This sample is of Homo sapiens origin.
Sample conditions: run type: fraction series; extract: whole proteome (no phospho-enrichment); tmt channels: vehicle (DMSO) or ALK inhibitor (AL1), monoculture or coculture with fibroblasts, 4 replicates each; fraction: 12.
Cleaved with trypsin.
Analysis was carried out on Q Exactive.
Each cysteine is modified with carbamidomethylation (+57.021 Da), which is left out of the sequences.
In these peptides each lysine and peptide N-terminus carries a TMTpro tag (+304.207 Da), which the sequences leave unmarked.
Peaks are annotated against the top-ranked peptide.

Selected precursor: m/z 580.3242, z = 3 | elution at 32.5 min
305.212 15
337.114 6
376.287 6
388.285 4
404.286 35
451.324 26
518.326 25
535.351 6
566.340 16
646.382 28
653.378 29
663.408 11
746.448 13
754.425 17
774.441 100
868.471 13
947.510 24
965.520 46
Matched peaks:
ion	m/z
tag ion	305.212
a1	376.287
b1	404.286
y1	451.324
b2	518.326
y2	566.340
b3	646.382
y3	653.378
a4	746.448
y4	754.425
b4	774.441
y5	868.471
y6-H2O	947.510
y6	965.520
Peptide: VNQQPNTSDK
Confidence: 99%
PTMs: only the fixed ones | Chemical formula: C61[13C]14H125N17[15N]4O25 | Share of listed intensity explained: 94% | Backbone bonds with an ion: 9 of 9 | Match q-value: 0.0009 | Protein: Ubiquitin carboxyl-terminal hydrolase 14 (USP14, P54578) | Protein positions: 382-391 | Protein's organism: Homo sapiens | Residues whose order the peaks leave open: none